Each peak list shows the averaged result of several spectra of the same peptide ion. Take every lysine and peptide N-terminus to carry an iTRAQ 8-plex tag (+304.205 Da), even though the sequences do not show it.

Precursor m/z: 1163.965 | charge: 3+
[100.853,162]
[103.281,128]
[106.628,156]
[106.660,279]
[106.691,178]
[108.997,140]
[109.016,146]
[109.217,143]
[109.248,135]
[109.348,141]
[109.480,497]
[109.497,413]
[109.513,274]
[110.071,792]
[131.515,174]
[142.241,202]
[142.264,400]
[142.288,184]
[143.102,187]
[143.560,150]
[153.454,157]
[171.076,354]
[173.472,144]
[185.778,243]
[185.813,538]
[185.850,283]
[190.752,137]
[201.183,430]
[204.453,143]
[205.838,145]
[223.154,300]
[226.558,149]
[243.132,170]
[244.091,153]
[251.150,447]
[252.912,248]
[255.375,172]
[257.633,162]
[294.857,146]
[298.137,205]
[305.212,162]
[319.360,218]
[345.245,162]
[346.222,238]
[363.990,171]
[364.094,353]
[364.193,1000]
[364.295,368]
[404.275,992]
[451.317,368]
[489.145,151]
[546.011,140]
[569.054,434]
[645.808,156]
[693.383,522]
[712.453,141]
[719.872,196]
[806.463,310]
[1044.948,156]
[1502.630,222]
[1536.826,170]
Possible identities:
1) VTGMLLEMDQTEVLHLLESPEALNAK	0.60
Assignments:
y(1)	451.317
b(1)	404.275
b(4)	693.383
b(5)	806.463
Imm-H	110.071
intact tag	305.212

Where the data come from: The sample under study is from Arabidopsis thaliana. The method of fragmentation was HCD.